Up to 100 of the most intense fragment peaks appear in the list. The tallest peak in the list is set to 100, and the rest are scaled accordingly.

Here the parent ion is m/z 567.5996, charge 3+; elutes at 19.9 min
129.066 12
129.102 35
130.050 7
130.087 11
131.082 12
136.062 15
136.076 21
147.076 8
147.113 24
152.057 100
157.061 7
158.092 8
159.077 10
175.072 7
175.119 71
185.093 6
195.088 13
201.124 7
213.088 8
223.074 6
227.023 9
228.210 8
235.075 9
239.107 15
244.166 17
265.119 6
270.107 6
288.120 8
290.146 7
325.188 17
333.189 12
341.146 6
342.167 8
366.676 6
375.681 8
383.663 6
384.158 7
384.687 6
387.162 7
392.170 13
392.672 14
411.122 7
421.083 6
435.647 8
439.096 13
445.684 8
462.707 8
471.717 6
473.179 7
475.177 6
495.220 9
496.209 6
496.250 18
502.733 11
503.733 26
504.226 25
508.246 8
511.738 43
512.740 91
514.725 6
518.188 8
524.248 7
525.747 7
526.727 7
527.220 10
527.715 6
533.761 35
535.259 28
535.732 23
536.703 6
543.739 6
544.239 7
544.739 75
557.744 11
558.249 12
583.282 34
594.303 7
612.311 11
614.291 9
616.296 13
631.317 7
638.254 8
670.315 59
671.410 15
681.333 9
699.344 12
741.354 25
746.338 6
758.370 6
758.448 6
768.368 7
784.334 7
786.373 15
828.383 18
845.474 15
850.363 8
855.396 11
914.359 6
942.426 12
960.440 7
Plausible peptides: {"RPPSSSSSSSASSYTGR": 0.99}
Modified residues: none
Precursor mass error: +0.5 ppm
Bonds covered: 10 of 16
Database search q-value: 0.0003
Taxon: Homo sapiens
Residues whose order the peaks leave open: R1-S6, T15-G16
Explained peaks: 136.076 [Y immonium], 158.092 [y1-NH3], 175.119 [y1], 333.189 [y3], 384.687 [b8-H2O++], 471.717 [b10-H2O++], 496.250 [y4], 583.282 [y5], 594.303 [b6-H2O], 612.311 [b6], 670.315 [y6], 681.333 [b7-H2O], 699.344 [b7], 741.354 [y7], 768.368 [b8-H2O], 786.373 [b8], 828.383 [y8], 855.396 [b9-H2O], 942.426 [b10-H2O], 960.440 [b10]

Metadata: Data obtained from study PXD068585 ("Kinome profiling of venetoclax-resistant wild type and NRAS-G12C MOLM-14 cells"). Sample source (organism): Homo sapiens. The study asks how acute myeloid leukemia cells become resistant to venetoclax and gilteritinib, with RAS pathway stimulation as the suspected cause. Kinome profiling by multiplexed kinase inhibitor bead enrichment compared MOLM-14 cells with wild type or G12C-mutant NRAS, either treatment-naive or venetoclax resistant. Experimental condition: strain: MOLM-14; material: cells; genotype: NRAS G12C; extract: multiplexed kinase inhibitor bead enrichment. The enzyme used for digestion was trypsin. MS/MS on Q Exactive HF, fragmentation by HCD.